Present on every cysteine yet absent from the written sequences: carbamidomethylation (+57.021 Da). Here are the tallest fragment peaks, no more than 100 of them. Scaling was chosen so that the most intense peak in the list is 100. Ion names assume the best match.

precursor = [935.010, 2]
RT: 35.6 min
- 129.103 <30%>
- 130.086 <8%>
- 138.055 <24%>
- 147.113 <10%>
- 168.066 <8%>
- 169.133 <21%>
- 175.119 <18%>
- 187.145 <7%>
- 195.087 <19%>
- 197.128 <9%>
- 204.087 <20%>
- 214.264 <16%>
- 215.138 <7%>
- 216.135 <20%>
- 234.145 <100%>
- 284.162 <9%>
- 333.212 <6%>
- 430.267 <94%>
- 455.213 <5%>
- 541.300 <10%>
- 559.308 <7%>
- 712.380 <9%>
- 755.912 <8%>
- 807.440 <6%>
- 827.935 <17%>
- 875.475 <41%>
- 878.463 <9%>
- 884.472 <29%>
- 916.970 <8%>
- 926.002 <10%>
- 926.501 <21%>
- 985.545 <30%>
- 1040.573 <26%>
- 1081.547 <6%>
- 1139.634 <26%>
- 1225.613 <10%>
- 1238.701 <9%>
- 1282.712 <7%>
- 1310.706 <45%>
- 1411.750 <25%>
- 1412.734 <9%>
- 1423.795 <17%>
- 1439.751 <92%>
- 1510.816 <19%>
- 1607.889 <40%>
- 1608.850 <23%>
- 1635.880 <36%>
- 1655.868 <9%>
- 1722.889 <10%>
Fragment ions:
147.113	y1
234.145	y2
333.212	y3
430.267	y4
559.308	y5
884.472	y8
1040.573	y9
1139.634	y10
1238.701	y11
1423.795	y13
1510.816	y14
755.912	y14++
827.935	y16++
878.463	y17++
215.138	b2
985.545	b10
1310.706	b13
1439.751	b14
1635.880	b16
1722.889	b17
129.103	y1-H2O
130.086	y1-NH3
216.135	y2-H2O
541.300	y5-H2O
197.128	b2-H2O
187.145	a2
1282.712	a13
1411.750	a14
926.002	prec-H2O++
926.501	prec-NH3++
284.162	internal PVS
455.213	internal PVEE
Call: LTGSSGQVVRPVEEPVSK
Match confidence: firm, 99%
PTMs: none | Theoretical neutral mass: 1868.0003 Da | Matched intensity: 73% | Backbone bonds with an ion: 13 of 17 | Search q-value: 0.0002 | Neutral mass: 1868.005 Da

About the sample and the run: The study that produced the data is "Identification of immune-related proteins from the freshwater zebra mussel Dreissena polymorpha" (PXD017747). Origin (species): Dreissena polymorpha. Peptides were generated by digestion with trypsin. Mass spectrometer: Q Exactive HF.